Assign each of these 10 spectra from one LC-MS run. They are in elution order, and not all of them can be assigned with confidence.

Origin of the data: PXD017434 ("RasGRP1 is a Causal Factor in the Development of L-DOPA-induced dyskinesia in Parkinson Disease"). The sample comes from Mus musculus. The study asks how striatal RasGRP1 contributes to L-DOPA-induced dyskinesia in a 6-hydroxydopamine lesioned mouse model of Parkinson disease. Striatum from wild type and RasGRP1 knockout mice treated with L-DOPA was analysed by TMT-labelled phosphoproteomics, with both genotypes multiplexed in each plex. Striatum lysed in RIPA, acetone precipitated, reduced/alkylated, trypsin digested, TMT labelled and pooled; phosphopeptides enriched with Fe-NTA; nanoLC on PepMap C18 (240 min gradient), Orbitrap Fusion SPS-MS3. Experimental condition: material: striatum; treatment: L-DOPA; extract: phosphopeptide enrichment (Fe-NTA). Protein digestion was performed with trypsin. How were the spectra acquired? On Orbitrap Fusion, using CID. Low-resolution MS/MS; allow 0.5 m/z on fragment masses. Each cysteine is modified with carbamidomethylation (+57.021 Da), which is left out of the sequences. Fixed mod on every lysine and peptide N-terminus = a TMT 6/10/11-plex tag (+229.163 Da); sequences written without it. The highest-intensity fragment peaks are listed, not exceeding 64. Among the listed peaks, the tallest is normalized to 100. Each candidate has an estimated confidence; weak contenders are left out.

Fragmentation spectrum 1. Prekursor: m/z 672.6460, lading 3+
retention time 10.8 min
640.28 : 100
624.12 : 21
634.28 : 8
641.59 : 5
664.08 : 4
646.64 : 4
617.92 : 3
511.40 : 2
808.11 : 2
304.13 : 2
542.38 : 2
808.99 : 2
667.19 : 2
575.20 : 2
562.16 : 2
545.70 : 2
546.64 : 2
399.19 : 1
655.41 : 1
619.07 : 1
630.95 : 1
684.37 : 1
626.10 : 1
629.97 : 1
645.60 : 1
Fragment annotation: p-H3PO4+++ (640.28); b14-H3PO4++ (646.64); b13-H3PO4++ (617.92); b10++ (511.40)
Rank 1: RGPGAAGPGAS[Phospho]GSGHGEER, 0.60 or RGPGAAGPGASGS[Phospho]GHGEER, 0.30
The peaks do not settle the modification site.

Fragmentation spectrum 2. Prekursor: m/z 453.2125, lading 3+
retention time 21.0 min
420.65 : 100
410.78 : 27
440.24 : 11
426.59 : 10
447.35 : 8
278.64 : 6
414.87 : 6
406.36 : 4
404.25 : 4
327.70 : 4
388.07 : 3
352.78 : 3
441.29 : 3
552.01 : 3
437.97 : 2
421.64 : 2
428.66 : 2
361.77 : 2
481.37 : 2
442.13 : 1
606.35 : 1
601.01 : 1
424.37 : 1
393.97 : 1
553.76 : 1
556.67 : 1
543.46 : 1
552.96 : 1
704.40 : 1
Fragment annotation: p-H3PO4+++ (420.65); b5-H3PO4++ (410.78); y4 (440.24); p-H2O+++ (447.35); b3-H3PO4++ (278.64); y6++ (352.78); y4 isotope (441.29); y8-H3PO4++ (437.97); y6-H3PO4 (606.35)
Rank 1: RTS[Phospho]PS[Phospho]PPAR, 0.90 or RT[Phospho]SPS[Phospho]PPAR, 0.10
The peaks do not settle the modification site.
Modified residues: phosphorylation on S3 and phosphorylation on S5; Calculated mass: 1356.6155 Da

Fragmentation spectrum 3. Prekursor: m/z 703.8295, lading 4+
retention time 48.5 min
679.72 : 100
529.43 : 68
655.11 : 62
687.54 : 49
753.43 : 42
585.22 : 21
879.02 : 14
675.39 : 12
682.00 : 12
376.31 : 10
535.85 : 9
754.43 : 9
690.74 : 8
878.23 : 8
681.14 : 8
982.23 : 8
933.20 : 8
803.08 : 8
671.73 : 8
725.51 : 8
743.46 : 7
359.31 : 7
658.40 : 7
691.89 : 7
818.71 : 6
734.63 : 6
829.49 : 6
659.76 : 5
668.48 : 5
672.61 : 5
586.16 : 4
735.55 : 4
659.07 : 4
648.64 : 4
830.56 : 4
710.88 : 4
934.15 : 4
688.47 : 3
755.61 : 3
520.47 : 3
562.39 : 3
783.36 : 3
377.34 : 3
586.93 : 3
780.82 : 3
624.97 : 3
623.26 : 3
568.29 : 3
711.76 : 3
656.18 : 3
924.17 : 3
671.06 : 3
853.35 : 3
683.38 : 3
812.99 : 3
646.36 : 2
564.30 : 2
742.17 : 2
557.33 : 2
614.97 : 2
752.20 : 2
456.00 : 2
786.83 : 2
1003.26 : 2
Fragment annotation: p-H3PO4++++ (679.72); y7++ (529.43); y14+++ (655.11); y15+++ (687.54); b5 (753.43); b3 (585.22); y1 (376.31); y12-H3PO4+++ (535.85); b5 isotope (754.43); b13++ (878.23); b13-H3PO4++ (829.49); b3 isotope (586.16); b10-H3PO4++ (659.07); y3 (562.39); y1 isotope (377.34); a3 (557.33)
Rank 1: EPEPAPPYHS[Phospho]PEDSRDHADK, 0.95
Modified residues: phosphorylation on S10; Calculated mass: 2811.2907 Da; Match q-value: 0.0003

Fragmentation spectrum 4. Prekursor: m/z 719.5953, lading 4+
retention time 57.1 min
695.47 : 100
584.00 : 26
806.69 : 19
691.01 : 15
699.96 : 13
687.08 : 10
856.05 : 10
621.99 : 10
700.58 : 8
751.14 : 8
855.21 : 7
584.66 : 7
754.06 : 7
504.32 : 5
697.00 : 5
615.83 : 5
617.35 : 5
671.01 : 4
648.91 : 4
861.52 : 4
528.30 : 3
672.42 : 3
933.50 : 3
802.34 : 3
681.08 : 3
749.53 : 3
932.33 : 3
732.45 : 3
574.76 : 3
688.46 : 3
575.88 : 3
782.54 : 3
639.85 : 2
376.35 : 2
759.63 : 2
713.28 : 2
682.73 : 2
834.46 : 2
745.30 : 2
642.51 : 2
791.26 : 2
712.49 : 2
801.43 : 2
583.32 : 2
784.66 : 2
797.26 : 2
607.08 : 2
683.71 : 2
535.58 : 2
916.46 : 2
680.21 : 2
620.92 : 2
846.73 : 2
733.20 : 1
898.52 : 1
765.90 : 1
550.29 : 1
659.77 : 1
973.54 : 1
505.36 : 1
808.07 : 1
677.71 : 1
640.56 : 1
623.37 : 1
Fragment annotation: p-H3PO4++++ (695.47); y8++ (584.00); b13-H3PO4++ (806.69); y14+++ (621.99); y2 (504.32); y3 (617.35); y5 (861.52); b3-H3PO4 (528.30); y4 (732.45); y1 (376.35); b4 (713.28); y2 isotope (505.36)
Rank 1: T[Phospho]QSSGQDGRPQEEPHAEDLQK, 0.40 or TQS[Phospho]SGQDGRPQEEPHAEDLQK, 0.35 or TQSS[Phospho]GQDGRPQEEPHAEDLQK, 0.20
The peaks do not settle the modification site.

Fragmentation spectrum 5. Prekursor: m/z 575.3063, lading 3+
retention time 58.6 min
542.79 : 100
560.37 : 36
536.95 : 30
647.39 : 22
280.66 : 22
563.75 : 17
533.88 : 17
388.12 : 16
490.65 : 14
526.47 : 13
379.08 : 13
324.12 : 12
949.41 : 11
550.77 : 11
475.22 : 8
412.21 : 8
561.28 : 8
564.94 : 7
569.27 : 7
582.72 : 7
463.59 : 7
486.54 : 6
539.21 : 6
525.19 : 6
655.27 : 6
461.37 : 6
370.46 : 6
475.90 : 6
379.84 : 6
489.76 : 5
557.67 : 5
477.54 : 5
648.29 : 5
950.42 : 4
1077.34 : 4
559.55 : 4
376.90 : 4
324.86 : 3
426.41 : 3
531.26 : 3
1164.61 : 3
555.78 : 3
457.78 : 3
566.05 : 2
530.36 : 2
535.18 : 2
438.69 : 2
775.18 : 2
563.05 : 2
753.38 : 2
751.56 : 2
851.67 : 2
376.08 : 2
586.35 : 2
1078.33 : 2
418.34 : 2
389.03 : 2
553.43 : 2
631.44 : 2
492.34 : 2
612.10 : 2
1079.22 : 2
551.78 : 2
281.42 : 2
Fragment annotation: p-H3PO4+++ (542.79); y3 (560.37); y4 (647.39); y3++ (280.66); b9-H3PO4++ (533.88); y5++ (388.12); b8-H3PO4++ (490.65); y4++ (324.12); b7 (949.41); b7++ (475.22); y3 isotope (561.28); y7++ (486.54); y4 isotope (648.29); b7 isotope (950.42); b6-H3PO4++ (376.90); b9 (1164.61); b5 (753.38); b4 (586.35); b2 (418.34)
Rank 1: STPAS[Phospho]PVQSPSK, 0.98
Modified residues: phosphorylation on S5; Calculated mass: 1722.8959 Da

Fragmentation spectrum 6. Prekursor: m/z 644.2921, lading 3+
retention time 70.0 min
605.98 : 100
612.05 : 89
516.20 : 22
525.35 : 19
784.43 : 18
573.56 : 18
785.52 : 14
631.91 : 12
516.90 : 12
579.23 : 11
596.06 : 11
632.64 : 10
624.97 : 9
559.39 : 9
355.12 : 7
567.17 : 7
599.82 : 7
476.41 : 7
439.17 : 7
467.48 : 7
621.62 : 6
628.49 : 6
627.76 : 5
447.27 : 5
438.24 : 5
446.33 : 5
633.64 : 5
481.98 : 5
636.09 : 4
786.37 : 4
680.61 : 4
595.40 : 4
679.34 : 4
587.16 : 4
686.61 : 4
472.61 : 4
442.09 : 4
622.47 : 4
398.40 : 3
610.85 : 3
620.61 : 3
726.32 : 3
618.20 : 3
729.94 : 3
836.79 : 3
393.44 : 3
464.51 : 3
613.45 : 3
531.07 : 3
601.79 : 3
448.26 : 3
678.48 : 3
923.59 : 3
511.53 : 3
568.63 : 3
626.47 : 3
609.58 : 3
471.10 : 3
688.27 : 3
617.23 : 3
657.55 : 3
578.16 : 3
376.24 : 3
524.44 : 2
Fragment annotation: p-H3PO4+++ (612.05); b8-H3PO4++ (525.35); y8 (784.43); y5 (559.39); y4 (446.33); b5 (726.32)
Rank 1: GSHSQS[Phospho]SS[Phospho]PGALTLGR, 0.45 or GSHS[Phospho]QSSS[Phospho]PGALTLGR, 0.20 or GS[Phospho]HSQSSS[Phospho]PGALTLGR, 0.10 or GSHSQS[Phospho]S[Phospho]SPGALTLGR, 0.10 or other, 0.15
The peaks do not settle the modification site.

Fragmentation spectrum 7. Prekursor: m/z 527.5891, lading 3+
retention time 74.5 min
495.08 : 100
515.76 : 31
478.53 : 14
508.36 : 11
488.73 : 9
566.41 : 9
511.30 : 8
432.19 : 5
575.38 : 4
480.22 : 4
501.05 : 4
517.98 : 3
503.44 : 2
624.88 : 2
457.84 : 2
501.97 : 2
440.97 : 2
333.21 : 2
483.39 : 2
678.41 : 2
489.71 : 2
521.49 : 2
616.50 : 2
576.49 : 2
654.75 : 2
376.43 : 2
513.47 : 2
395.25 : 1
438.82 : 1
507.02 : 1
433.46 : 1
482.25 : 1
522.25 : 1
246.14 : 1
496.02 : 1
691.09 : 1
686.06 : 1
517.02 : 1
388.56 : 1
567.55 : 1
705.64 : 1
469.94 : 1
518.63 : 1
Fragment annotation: p-H3PO4+++ (495.08); b9-H2O++ (566.41); y4 (432.19); b9++ (575.38); b7-H2O++ (480.22); y5 (503.44); b10++ (624.88)
Rank 1: SSAS[Phospho]FSTTAVSAR, 0.40 or SS[Phospho]ASFSTTAVSAR, 0.25 or S[Phospho]SASFSTTAVSAR, 0.20 or SSASFS[Phospho]TTAVSAR, 0.15
The peaks do not settle the modification site.

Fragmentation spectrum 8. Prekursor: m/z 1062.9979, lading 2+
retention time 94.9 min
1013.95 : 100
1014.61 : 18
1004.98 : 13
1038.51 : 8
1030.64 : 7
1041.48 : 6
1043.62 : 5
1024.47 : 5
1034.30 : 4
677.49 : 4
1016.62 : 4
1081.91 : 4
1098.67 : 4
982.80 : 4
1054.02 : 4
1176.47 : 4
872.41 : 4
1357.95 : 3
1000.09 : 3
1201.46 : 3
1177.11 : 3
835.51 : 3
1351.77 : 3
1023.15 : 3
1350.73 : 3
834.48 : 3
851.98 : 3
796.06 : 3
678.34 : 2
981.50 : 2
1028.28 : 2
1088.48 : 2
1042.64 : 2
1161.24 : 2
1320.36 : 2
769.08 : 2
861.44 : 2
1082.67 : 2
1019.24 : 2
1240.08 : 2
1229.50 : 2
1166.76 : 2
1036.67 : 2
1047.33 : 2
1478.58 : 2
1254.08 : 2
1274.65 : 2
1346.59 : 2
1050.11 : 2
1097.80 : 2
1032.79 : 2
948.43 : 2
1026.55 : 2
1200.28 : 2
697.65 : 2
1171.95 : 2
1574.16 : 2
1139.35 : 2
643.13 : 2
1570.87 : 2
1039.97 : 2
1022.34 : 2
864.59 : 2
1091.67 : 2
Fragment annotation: p-H3PO4++ (1013.95); y4 (677.49); p-H2O++ (1054.02); y9-H3PO4 (1176.47); b10-H3PO4 isotope (1351.77); b10-H3PO4 (1350.73); y4 isotope (678.34); y6-H3PO4 (861.44); b8 (1166.76)
Rank 1: FSHSYLSDS[Phospho]DTEAK, 0.60 or FSHSYLS[Phospho]DSDTEAK, 0.15 or FSHSYLSDSDT[Phospho]EAK, 0.10 or other, 0.15
The peaks do not settle the modification site.

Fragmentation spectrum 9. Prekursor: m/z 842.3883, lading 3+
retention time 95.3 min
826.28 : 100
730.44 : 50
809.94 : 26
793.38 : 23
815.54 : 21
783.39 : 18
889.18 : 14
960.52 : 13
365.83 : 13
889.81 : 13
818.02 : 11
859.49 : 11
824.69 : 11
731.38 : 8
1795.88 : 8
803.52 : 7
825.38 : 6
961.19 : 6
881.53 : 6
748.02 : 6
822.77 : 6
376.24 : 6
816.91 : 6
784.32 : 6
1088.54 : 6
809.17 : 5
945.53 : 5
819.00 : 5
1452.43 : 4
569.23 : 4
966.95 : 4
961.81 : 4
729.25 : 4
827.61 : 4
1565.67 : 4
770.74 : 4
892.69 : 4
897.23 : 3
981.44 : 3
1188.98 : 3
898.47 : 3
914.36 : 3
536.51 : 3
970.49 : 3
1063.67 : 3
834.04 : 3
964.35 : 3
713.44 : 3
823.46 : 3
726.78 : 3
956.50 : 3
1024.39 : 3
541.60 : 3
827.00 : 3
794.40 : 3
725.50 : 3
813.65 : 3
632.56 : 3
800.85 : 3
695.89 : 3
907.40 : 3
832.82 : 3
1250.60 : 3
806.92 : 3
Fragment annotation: y4 (730.44); b5 (815.54); b12++ (783.39); y6 (960.52); y4++ (365.83); b14-H2O++ or b14-NH3++ (889.81); y5 (859.49); b13-H2O++ (824.69); y4 isotope (731.38); b14 (1795.88); b11 (1452.43); b12 (1565.67); b13++ (834.04); y4-NH3 (713.44); b11++ (726.78); y11++ (725.50); b9 (1250.60)
Rank 1: SSPAY[Phospho]CTSSSDITEPEQK, 0.60 or SS[Phospho]PAYCTSSSDITEPEQK, 0.30
The peaks do not settle the modification site.

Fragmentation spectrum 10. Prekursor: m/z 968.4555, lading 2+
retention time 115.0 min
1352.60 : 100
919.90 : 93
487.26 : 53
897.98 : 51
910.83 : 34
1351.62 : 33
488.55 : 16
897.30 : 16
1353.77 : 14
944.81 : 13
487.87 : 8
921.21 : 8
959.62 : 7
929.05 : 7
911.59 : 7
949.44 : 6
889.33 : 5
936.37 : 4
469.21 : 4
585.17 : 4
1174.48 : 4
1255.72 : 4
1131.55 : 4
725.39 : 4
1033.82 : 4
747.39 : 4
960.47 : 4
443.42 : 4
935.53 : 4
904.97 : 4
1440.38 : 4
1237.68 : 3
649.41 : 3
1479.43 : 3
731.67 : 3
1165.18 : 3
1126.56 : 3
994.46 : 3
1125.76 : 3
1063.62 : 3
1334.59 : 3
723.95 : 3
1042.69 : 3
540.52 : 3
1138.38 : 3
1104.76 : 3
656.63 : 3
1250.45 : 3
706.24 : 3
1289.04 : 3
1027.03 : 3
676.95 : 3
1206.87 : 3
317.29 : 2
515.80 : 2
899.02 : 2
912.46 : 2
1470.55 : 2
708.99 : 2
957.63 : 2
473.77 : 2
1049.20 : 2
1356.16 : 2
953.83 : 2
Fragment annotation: p-H3PO4++ (919.90); b3-H3PO4 or y8++ (487.26); y12 (1351.62); p-H2O++ (959.62); b3 (585.17); y6 (747.39); y11-NH3 (1237.68); y12-NH3 (1334.59); b1 (317.29)
Rank 1: STS[Phospho]PPPSPEVWAESR, 0.75 or ST[Phospho]SPPPSPEVWAESR, 0.10 or other, 0.15
The peaks do not settle the modification site.